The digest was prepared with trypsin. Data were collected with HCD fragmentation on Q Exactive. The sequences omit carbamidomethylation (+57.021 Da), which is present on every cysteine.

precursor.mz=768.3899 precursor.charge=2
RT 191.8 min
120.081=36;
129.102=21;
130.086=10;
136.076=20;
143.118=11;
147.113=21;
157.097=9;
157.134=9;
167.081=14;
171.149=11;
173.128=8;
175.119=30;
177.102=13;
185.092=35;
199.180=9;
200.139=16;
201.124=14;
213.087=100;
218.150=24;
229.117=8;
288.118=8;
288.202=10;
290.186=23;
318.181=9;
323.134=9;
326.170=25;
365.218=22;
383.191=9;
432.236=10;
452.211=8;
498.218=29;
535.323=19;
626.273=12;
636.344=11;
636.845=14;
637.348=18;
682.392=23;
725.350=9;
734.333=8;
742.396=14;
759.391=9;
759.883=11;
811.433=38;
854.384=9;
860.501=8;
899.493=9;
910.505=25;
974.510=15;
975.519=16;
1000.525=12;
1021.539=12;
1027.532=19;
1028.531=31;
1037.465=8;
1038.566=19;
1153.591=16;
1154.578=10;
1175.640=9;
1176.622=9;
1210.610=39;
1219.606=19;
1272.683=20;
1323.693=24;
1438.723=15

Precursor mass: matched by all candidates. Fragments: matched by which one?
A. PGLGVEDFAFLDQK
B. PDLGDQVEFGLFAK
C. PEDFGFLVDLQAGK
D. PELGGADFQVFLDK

B = PDLGDQVEFGLFAK.

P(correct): 0.99
Ions assigned: imm(F) at 120.081, y1-H2O at 129.102, y1-NH3 at 130.086, y1 at 147.113, a2 at 185.092, y2-H2O at 200.139, y2-NH3 at 201.124, b2 at 213.087, y2 at 218.150, int. DL at 229.117, int. FGL at 318.181, b3 at 326.170, y3 at 365.218, b4 at 383.191, b5 at 498.218, y5 at 535.323, b6 at 626.273, y6 at 682.392, b7 at 725.350, parent-H2O^2 at 759.391, parent-NH3^2 at 759.883, y7 at 811.433, b8 at 854.384, y8 at 910.505, y9-NH3 at 1021.539, y9 at 1038.566, y10 at 1153.591, y11 at 1210.610, y12 at 1323.693, y13 at 1438.723